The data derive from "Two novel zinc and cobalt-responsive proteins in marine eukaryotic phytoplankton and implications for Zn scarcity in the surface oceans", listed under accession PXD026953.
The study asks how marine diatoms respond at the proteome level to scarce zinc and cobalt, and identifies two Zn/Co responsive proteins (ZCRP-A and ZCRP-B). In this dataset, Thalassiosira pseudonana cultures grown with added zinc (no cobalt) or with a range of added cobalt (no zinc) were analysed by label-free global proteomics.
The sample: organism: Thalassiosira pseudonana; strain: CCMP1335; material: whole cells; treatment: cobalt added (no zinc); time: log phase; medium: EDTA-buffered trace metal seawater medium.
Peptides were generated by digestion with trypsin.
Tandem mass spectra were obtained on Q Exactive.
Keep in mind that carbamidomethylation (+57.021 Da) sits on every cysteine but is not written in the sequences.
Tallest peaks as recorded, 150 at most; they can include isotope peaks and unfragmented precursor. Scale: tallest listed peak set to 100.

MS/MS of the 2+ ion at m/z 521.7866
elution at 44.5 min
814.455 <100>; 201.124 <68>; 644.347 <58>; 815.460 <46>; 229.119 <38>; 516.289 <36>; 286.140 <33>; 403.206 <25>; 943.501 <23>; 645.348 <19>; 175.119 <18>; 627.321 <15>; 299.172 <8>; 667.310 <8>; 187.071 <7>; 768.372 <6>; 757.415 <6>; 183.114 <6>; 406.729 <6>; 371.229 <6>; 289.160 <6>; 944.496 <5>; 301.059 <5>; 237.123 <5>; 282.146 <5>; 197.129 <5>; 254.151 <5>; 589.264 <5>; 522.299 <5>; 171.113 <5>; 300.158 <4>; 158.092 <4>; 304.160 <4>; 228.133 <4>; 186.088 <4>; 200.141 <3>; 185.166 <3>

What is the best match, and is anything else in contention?
VEGLQINNR
Confidence: very high, 99%

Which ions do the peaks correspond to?
y1 = 175.119; y2 = 289.160; y3 = 403.206; y4 = 516.289; y5 = 644.347; y7 = 814.455; y8 = 943.501; b2 = 229.119; b3 = 286.140; y1-NH3 = 158.092; y5-NH3 = 627.321; a2 = 201.124; internal-GL = 171.113; internal-EG = 187.071; internal-IN-CO = 200.141; internal-IN = 228.133; internal-EGL-H2O = 282.146; internal-GLQ = 299.172; internal-EGL = 300.158; y5 M+1 = 645.348; y7 M+1 = 815.460

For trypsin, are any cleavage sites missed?
No, none.

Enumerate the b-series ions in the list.
b2 and b3.